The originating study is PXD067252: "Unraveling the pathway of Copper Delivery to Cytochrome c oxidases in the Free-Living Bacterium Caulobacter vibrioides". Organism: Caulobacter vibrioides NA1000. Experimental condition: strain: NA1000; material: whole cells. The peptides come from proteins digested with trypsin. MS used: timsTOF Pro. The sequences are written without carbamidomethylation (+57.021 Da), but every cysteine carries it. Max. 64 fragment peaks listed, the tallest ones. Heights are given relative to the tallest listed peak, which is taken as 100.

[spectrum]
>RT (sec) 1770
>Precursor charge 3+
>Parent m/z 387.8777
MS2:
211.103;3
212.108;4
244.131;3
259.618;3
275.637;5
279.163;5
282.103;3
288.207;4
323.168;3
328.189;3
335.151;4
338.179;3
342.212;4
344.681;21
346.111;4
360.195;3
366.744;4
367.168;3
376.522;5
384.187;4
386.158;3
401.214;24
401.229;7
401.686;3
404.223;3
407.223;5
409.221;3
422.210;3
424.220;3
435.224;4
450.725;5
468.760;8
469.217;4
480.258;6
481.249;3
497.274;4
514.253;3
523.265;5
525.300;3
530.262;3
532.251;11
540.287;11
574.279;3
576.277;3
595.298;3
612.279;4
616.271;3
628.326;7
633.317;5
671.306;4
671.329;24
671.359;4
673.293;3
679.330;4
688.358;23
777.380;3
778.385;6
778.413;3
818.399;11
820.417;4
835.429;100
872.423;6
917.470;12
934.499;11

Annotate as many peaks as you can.
y3	401.214
y4^2	279.163
y5	688.358
y5^2	344.681
y6	835.429
y7	934.499
y3-17	384.187
y4-17	540.287
y5-17	671.329
y6-17	818.399
y7-17	917.470

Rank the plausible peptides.
NLVFMRPER (confidence 0.99)

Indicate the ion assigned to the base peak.
Assignment for m/z 835.429: y6, i.e. the last 6 residues (FMRPER), charge 1+.

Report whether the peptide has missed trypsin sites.
None present.

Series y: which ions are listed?
y3, y4, y5, y6 and y7.

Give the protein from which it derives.
Orotate phosphoribosyltransferase (pyrE, B8H621), residues 36 to 44.